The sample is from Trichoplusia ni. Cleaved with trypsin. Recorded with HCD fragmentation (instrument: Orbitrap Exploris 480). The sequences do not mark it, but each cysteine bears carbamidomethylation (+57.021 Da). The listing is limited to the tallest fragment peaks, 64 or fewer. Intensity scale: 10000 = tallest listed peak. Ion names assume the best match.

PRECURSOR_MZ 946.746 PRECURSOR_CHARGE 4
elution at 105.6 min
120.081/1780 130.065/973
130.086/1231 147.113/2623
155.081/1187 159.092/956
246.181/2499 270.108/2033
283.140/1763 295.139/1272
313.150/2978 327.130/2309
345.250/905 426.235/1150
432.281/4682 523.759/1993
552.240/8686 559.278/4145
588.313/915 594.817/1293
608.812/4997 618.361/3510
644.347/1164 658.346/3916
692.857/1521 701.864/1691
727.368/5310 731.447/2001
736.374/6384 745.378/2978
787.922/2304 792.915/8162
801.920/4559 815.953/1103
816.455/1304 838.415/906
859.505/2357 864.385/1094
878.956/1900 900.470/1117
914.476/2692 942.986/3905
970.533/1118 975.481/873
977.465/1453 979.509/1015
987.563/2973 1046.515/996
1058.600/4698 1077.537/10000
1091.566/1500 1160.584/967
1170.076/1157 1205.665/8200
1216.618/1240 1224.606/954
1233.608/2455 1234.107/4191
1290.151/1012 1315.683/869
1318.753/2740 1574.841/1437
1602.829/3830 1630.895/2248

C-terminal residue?
Lysine, written K.

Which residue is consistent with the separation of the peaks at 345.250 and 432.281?
Difference 87.031, in line with serine (S) (residue mass 87.032).

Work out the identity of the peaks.
ion	m/z
y(1)	147.113
y(2)	246.181
y(3)	345.250
y(4)	432.281
y(5)	618.361
y(6)	731.447
y(7)	859.505
y(8)	987.563
y(9)	1058.600
y(10)	1205.665
y(11)	1318.753
y(14)	1630.895
y(14)++	815.953
y(21)++	1091.566
b(8)	838.415
b(9)	975.481
b(10)	1046.515
b(10)++	523.759
b(11)++	559.278
b(12)	1216.618
b(12)++	608.812
b(13)	1315.683
b(13)++	658.346
b(14)++	701.864
b(15)++	745.378
b(16)	1602.829
b(16)++	801.920
b(18)++	878.956
b(19)++	914.476
b(20)++	942.986
b(23)++	1077.537
b(26)++	1233.608
b(27)++	1290.151
y(1)-NH3	130.086
y(8)-NH3	970.533
b(14)-H2O++	692.857
b(15)-H2O++	736.374
b(16)-H2O++	792.915
b(25)-H2O++	1160.584
b(26)-H2O++	1224.606
a(16)	1574.841
internal PG	155.081
internal PGD	270.108
internal PGAG	283.140
internal PSQ-H2O	295.139
internal PSQ	313.150
internal GPGD	327.130
internal PSQI	426.235
immonium F	120.081
immonium W	159.092
y(14)++ isotope	816.455
b(26)++ isotope	1234.107

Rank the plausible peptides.
LESSGARHHAAVVSSLPGAGPGDPSQIFAQQLWSVVK - 99%

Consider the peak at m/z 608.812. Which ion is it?
That's b(12)++ at m/z 608.812, in other words the first 12 residues (LESSGARHHAAV), charge 2+.

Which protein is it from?
LOW QUALITY PROTEIN: baculoviral IAP repeat-containing protein 6-like (LOC113492500, A0A7E5VBV7), residues 1482 to 1518.

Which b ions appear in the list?
b8, b9, b10, b11, b12, b13, b14, b15, b16, b18, b19, b20, b23, b26 and b27.

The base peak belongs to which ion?
That peak, m/z 1077.537, is b(23)++: the first 23 residues (LESSGARHHAAVVSSLPGAGPGD), charge 2+.